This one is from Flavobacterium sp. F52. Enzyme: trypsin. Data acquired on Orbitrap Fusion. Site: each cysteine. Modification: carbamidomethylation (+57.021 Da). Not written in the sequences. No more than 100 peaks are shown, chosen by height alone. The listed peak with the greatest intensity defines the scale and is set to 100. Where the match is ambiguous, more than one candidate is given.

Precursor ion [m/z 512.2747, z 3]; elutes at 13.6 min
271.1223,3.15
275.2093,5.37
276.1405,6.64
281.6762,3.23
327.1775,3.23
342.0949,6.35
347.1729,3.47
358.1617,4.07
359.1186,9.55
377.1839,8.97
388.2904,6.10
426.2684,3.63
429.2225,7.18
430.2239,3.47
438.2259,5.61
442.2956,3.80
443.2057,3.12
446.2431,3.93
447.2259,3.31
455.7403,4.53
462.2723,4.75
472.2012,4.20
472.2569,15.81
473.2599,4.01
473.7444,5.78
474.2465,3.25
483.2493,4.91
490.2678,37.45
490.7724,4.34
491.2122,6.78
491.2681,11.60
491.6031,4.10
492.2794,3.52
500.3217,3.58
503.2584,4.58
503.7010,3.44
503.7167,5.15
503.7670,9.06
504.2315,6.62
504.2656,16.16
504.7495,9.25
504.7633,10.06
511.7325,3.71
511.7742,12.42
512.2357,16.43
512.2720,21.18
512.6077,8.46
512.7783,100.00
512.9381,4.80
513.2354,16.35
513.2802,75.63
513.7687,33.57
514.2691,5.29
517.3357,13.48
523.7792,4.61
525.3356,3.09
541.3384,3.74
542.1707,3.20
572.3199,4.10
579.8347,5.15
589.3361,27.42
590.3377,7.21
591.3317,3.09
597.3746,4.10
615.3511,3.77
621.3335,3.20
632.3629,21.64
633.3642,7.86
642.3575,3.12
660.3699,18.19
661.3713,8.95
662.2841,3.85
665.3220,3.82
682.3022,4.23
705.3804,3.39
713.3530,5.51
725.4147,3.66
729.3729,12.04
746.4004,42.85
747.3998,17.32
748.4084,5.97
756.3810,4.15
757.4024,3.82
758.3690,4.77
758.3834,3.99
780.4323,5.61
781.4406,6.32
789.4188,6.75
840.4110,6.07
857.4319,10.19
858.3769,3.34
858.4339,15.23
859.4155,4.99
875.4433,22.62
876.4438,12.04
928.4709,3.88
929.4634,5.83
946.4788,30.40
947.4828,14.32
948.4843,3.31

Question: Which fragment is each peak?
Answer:
275.21	y2 +KK
388.29	y3 +L
517.34	y4 +E
632.36	y5 +D
746.40	y6 +N
875.44	y7 +E
438.23	y7(2+)
946.48	y8 +A
473.74	y8(2+)
276.14	b2 +M(ox)K
377.18	b3 +T
490.27	b4 +L
589.34	b5 +V
660.37	b6 +A
789.42	b7 +E
729.37	y6-NH3
857.43	y7-H2O
858.43	y7-NH3
429.22	y7-H2O(2+)
928.47	y8-H2O
929.46	y8-NH3
621.33	y11-H2O(2+)
426.27	b4-CH4SO
472.26	b4-H2O
525.34	b5-CH4SO
572.32	b5-NH3
642.36	b6-H2O
725.41	b7-CH4SO
462.27	a4
512.27	prec(3+)
358.16	int(DEL)
359.12	int(END)
472.20	int(NDEL)
473.26	b4-H2O 13C
474.25	y8(2+) 13C
491.27	b4 13C
512.61	prec(3+) 13C
512.94	prec(3+) 13C2
590.34	b5 13C
633.36	y5 13C
661.37	b6 13C
747.40	y6 13C
748.41	y6 13C2
876.44	y7 13C
947.48	y8 13C
948.48	y8 13C2

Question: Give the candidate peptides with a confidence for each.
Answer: M(ox)KTLVAENDELKK
ID confidence: confident

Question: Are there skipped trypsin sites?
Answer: Yes, 2; the enzyme did not cut after K2 and K12.